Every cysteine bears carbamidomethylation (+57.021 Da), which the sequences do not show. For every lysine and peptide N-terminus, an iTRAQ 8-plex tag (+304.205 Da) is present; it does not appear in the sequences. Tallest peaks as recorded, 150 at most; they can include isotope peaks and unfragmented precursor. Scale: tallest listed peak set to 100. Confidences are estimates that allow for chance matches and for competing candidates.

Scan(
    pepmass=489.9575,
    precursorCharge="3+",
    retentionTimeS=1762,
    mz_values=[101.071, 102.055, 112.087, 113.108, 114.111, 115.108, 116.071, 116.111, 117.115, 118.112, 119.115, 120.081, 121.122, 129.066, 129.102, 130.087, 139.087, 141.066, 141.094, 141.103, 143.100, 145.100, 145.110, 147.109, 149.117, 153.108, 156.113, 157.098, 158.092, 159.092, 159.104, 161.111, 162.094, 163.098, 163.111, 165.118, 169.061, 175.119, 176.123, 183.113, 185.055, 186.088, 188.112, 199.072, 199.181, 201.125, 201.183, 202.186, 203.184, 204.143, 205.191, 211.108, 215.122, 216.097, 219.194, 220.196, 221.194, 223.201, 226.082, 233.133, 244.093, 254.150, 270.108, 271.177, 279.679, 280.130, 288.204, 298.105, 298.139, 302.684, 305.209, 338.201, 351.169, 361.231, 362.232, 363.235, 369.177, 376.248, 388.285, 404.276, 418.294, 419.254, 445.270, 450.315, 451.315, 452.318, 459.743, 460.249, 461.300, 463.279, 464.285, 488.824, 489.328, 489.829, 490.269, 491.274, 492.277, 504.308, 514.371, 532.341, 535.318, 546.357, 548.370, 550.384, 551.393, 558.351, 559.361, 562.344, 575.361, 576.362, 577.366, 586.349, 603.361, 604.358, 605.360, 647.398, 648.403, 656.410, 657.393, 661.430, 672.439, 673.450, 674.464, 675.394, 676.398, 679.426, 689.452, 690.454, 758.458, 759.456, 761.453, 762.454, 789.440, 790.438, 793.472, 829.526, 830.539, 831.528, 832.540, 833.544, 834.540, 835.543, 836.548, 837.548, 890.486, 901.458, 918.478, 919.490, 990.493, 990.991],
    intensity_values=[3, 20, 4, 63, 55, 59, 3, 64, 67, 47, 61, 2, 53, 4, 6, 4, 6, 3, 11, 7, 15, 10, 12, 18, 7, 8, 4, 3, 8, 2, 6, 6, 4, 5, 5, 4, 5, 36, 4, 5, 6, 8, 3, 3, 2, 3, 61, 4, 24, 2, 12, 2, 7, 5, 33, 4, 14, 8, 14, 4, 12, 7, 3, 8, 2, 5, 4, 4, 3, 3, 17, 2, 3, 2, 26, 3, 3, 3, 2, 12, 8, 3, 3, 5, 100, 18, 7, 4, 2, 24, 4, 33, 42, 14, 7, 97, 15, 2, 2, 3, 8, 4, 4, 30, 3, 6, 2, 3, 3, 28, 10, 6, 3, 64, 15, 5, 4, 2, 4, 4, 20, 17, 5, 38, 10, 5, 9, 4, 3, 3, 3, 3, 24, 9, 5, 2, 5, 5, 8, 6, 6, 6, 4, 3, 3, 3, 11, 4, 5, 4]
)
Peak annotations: 102.055 -> imm(E) | 113.108 -> reporter | 114.111 -> reporter | 115.108 -> reporter | 116.111 -> reporter | 117.115 -> reporter | 118.112 -> reporter | 119.115 -> reporter | 121.122 -> reporter | 305.209 -> whole tag | 362.232 -> b1 | 363.235 -> b1 isotope | 451.315 -> y1 | 452.318 -> y1 isotope | 463.279 -> a2 | 464.285 -> a2 isotope | 550.384 -> y2 | 576.362 -> a3 | 577.366 -> a3 isotope | 586.349 -> b3-H2O | 604.358 -> b3 | 605.360 -> b3 isotope | 647.398 -> a4 | 648.403 -> a4 isotope | 675.394 -> b4 | 676.398 -> b4 isotope | 679.426 -> y3 | 789.440 -> b5 | 790.438 -> b5 isotope | 793.472 -> y4 | 890.486 -> a6 | 901.458 -> b6-NH3 | 918.478 -> b6
Likeliest peptide: GELANEVK
Match confidence: very high, 99%
Modified residues: only the fixed ones
Theoretical neutral mass: 1466.8554 Da
Precursor error: -3.2 ppm
Explained intensity: 51%
Bonds covered: 6 of 7
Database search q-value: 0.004
Neutral mass: 1466.851 Da
Residues whose order the peaks leave open: E2-L3

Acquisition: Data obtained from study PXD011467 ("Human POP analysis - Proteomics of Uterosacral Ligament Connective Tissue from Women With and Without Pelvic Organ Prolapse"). This one is from Homo sapiens. Sample conditions: material: uterosacral ligament connective tissue. Protease: trypsin. The peptides were measured on Q Exactive.